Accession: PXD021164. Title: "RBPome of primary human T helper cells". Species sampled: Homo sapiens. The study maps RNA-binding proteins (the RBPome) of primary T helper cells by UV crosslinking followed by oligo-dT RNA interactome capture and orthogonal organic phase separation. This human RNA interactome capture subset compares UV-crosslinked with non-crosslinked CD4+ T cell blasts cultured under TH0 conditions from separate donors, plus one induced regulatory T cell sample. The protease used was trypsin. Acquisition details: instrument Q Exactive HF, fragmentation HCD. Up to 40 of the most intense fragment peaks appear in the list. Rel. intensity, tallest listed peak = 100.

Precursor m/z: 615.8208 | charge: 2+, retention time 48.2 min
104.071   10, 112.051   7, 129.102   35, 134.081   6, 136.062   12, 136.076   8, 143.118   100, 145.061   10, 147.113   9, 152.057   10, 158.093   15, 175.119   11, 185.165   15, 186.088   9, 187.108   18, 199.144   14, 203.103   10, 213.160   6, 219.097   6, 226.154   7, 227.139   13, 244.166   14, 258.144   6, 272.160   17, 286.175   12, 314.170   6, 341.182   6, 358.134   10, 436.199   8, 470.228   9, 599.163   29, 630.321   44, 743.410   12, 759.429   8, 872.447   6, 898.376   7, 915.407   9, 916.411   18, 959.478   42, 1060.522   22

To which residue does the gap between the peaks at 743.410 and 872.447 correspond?
A difference of 129.037 is observed; it matches glutamate (E), residue mass 129.043.

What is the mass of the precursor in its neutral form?
It comes to 1229.627 Da, via (m/z − 1.00728) × 2.

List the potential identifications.
[Carbamidomethyl]-ITSEIPQTER
Reliability: 0.85

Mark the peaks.
175.119 -> y1; 630.321 -> y5; 743.410 -> y6; 872.447 -> y7; 959.478 -> y8; 1060.522 -> y9; 272.160 -> b2; 158.093 -> y1-NH3; 341.182 -> b3-H2O; 470.228 -> b4-H2O; 143.118 -> a1; 244.166 -> a2